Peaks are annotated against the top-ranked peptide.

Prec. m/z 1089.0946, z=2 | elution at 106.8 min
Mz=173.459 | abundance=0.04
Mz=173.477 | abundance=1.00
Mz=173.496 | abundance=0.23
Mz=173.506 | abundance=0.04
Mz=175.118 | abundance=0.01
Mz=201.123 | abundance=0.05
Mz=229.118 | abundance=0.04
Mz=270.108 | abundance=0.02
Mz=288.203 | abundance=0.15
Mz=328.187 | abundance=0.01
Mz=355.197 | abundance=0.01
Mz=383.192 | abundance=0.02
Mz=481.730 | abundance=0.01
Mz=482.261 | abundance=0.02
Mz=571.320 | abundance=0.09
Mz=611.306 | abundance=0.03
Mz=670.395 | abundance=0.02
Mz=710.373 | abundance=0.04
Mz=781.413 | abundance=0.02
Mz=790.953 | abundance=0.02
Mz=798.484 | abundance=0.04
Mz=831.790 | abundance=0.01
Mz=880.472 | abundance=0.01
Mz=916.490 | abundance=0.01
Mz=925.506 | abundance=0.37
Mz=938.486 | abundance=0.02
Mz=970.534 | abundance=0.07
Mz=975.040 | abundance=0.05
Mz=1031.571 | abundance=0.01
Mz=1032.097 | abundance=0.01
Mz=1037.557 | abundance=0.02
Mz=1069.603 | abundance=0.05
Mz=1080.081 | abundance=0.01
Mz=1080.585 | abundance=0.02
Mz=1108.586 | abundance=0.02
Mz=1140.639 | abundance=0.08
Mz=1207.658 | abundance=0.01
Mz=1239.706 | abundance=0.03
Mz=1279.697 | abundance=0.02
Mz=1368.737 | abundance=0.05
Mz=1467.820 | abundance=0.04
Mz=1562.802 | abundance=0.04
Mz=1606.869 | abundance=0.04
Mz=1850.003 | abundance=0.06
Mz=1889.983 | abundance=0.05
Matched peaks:
y1 175.118
a2 201.123
b2 229.118
int PGD 270.108
y2 288.203
b3 328.187
int PGDI 383.192
b5 482.261
y5 571.320
int PGDIVE 611.306
y6 670.395
b7 710.373
y15^2+ 790.953
y7 798.484
y18^2+ 925.506
b9 938.486
y9 970.534
y19^2+ 975.040
y20^2+ 1031.571
b10 1037.557
y10 1069.603
p-H2O^2+ 1080.081
p-NH3^2+ 1080.585
b11 1108.586
y11 1140.639
b12 1207.658
y12 1239.706
y13 1368.737
y14 1467.820
b16 1606.869
y18 1850.003
b19 1889.983
Candidates:
1) DIVPGDIVEVAVGDKVPADLR (0.50)
2) DIVPGDIVEVAVGDKVPADIR (0.50)
Precursor neutral mass: 2176.175 Da

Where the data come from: The specimen is from Sus scrofa. Sample details: material: vocal fold; treatment: native (not decellularized). Digestion was done with trypsin. Instrument: Orbitrap Fusion.